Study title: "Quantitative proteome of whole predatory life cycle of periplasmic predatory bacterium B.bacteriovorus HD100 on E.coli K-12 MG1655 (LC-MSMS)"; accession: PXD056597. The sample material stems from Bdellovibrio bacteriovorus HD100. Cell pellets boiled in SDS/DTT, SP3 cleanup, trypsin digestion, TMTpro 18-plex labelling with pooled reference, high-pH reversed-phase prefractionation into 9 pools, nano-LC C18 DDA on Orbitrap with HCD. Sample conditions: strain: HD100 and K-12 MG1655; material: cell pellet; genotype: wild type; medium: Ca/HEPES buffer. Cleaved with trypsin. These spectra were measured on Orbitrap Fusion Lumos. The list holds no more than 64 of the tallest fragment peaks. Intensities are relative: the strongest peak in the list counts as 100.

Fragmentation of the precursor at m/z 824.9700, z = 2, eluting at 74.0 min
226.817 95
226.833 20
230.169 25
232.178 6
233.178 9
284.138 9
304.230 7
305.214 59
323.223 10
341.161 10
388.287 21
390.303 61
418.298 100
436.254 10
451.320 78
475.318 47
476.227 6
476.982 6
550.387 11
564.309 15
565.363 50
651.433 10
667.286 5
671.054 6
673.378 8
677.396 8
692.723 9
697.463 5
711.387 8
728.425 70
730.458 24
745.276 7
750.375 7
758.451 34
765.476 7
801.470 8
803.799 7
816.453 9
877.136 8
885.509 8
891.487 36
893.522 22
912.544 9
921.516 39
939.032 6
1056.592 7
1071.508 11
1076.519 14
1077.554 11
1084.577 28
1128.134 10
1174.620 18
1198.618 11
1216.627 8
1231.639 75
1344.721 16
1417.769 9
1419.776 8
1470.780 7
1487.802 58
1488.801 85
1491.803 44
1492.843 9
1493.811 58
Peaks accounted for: 451.32 (y1); 565.36 (y2); 728.43 (y3); 891.49 (y4); 1174.62 (y6); 1231.64 (y7); 418.30 (b1); 475.32 (b2); 758.45 (b4); 921.52 (b5); 1084.58 (b6); 1198.62 (b7); 390.30 (a1); 730.46 (a4); 893.52 (a5); 816.45 (prec-17(2+)); 284.14 (int. PW); 341.16 (int. GPW); 305.21 (tag ion)
Best match: (+304.21)-IGPWYYNK(+304.21)
Confidence in the match: almost certain, 99%
PTMs: a TMTpro tag on the N-terminus and a TMTpro tag on K8; Chemical formula: C68[13C]14H119N13[15N]4O18; Calculated mass: 1647.9270 Da; Intensity explained: 52%; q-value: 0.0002; Organism: Bdellovibrio bacteriovorus; Measured neutral mass: 1647.925 Da